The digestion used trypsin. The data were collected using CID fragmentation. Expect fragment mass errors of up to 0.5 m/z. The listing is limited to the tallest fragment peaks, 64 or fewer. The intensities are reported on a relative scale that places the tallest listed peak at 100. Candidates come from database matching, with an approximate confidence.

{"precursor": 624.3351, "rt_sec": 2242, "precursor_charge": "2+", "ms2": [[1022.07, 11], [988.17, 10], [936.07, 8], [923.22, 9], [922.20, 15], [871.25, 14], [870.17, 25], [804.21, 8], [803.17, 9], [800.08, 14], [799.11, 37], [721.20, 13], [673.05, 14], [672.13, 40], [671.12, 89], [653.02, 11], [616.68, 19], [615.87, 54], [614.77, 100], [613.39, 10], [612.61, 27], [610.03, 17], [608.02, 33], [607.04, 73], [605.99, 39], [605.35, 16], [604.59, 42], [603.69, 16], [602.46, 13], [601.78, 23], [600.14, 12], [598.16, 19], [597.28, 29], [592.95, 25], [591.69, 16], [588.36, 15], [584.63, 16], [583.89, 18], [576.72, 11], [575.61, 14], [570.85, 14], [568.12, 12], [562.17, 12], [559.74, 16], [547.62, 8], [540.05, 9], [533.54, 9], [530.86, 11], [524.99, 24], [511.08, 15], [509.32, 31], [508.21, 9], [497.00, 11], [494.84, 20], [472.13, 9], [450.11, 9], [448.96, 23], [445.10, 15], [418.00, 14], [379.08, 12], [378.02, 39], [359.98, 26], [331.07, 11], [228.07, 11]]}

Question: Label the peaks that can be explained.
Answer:
331.07,y3
359.98,b3-H2O
378.02,b3
379.08,b3 M+1
445.10,y4
448.96,b4
450.11,b4 M+1
509.32,y9++
559.74,y10++
671.12,y6
672.13,y6 M+1
799.11,y7
800.08,y7 M+1
803.17,b7
870.17,y8
871.25,y8 M+1
988.17,b9

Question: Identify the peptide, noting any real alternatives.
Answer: (ac)-STFAKPENALK
Est. probability: 99%

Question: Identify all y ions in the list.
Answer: y3, y4, y6, y7, y8, y9 and y10.